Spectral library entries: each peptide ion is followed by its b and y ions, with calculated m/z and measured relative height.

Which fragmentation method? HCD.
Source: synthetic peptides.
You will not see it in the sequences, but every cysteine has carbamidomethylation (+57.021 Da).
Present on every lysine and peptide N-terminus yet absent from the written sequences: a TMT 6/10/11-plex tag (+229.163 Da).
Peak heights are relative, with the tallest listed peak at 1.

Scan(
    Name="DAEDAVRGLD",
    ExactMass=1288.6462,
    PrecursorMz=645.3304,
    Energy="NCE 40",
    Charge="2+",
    moz=np.array([134.0448,247.1288,345.1971,416.2343,460.2514,493.7589,522.2696,545.2769,559.3198,578.8116,630.3569,660.3038,731.3409,745.3839,830.4093,874.4265,945.4636]),
    height=np.array([0.03,0.06,0.38,0.12,0.10,0.26,0.21,0.20,0.05,0.10,0.71,1.00,0.66,0.15,0.26,0.04,0.42]),
    annotation=["y1","y2","b1","b2","y4","b7++","b8++","b3","y5","b9++","y6","b4","b5","y7","b6","y8","y9"]
)

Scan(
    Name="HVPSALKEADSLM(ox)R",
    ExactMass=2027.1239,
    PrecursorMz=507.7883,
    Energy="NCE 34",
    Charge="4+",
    moz=np.array([175.1190,184.1182,233.6524,282.1788,322.1544,325.6948,361.2133,367.2291,397.9253,417.7554,435.2384,440.9395,466.2975,521.6185,522.2704,563.3503,596.3843,597.8211,637.2974,650.3823,654.3632,660.9056,689.8817,708.3345,721.4194,733.3978,781.9241,837.3771]),
    height=np.array([0.07,0.05,0.05,0.04,0.02,0.15,0.10,1.00,0.10,0.01,0.02,0.05,0.90,0.19,0.18,0.01,0.04,0.25,0.12,0.03,0.13,0.02,0.17,0.07,0.07,0.24,0.14,0.06]),
    annotation=["y1","b1++","b2++","b3++","y2","b4++","b5++","b1","b7+++","b6++","y3","b8+++","b2","y12+++","y4","b3","b7++","y8++","y5","b4","y9++","b8++","y10++","y6","b5","y11++","y12++","y7"]
)

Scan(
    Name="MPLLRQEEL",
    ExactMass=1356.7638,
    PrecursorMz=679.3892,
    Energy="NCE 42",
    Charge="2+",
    moz=np.array([132.1019,361.2107,420.7700,458.2635,484.7993,518.2457,549.3206,571.3475,613.8419,674.3468,684.4316,787.4308,840.5327,900.5149,997.5677]),
    height=np.array([0.09,1.00,0.16,0.14,0.03,0.02,0.09,0.74,0.06,0.09,0.30,0.07,0.03,0.06,0.54]),
    annotation=["y1","b1","b5++","b2","b6++","y4","b7++","b3","b8++","y5","b4","y6","b5","y7","y8"]
)

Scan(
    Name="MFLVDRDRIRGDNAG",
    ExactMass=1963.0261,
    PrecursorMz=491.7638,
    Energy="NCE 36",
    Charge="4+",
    moz=np.array([147.0764,261.1194,361.2107,377.1989,421.5674,429.7307,448.5640,459.2621,496.2834,508.2791,511.2958,530.3030,535.2815,553.7969,565.2947,568.6453,606.6596,621.3632,630.3386,672.3423,702.3529,835.4586]),
    height=np.array([0.23,0.02,0.51,0.42,0.07,0.32,0.04,0.04,0.04,1.00,0.09,0.18,0.11,0.33,0.04,0.28,0.44,0.42,0.09,0.04,0.05,0.26]),
    annotation=["y2","y3","b1","y10+++","b8+++","y8++","y12+++","b9+++","b6++","b2","b10+++","b11+++","y14+++","b7++","y10++","b12+++","b13+++","b3","b14+++","y12++","y7","b5"]
)

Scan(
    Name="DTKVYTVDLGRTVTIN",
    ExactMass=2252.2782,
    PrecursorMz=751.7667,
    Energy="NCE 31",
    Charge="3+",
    moz=np.array([133.0608,246.1448,345.1971,402.2550,451.7892,533.3209,583.8447,633.3789,690.8924,747.4344,760.4312,873.5153,955.0515,988.5422,1004.5776]),
    height=np.array([0.21,0.11,0.21,0.16,0.32,0.37,0.26,0.16,1.00,0.42,0.05,0.21,0.11,0.05,0.05]),
    annotation=["y1","y2","b1","b3++","b4++","b5++","b6++","b7++","b8++","b9++","y7","y8","y15++","y9","b14++"]
)

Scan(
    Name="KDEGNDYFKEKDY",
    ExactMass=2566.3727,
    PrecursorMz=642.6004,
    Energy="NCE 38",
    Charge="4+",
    moz=np.array([182.0812,294.2177,297.1081,351.7312,416.2525,444.7632,501.7847,559.2981,570.8369,587.4281,595.6644,640.8298,644.3711,654.3660,702.4550,714.3640,725.9028,783.4086,840.4377,868.9484,933.4697,990.9832,1117.5890,1280.6523]),
    height=np.array([0.10,0.12,0.02,0.92,0.22,0.06,0.13,1.00,0.07,0.04,0.07,0.15,0.17,0.21,0.07,0.08,0.35,0.18,0.03,0.08,0.13,0.05,0.10,0.03]),
    annotation=["y1","b1++","y2","b2++","b3++","b4++","b5++","b6++","y5++","b1","b9+++","b7++","y6++","y3","b2","b8++","y7++","y4","y9++","y10++","y11++","y12++","b6","b7"]
)

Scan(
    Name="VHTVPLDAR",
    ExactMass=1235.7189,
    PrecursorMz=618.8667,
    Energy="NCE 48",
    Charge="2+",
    moz=np.array([175.1190,246.1561,329.2386,361.1830,466.2975,567.3452,571.3198,666.4136,670.3882,771.4359,908.4948]),
    height=np.array([0.32,1.00,0.29,0.03,0.20,0.13,0.10,0.03,0.04,0.04,0.03]),
    annotation=["y1","y2","b1","y3","b2","b3","y5","b4","y6","y7","y8"]
)

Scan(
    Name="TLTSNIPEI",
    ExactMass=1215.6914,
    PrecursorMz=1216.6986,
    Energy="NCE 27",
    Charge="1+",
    moz=np.array([331.2179,358.1973,444.3019,545.3496,632.3817,746.4246,859.5087,1085.6040]),
    height=np.array([0.02,0.04,0.05,0.07,0.06,0.38,1.00,0.07]),
    annotation=["b1","y3","b2","b3","b4","b5","b6","b8"]
)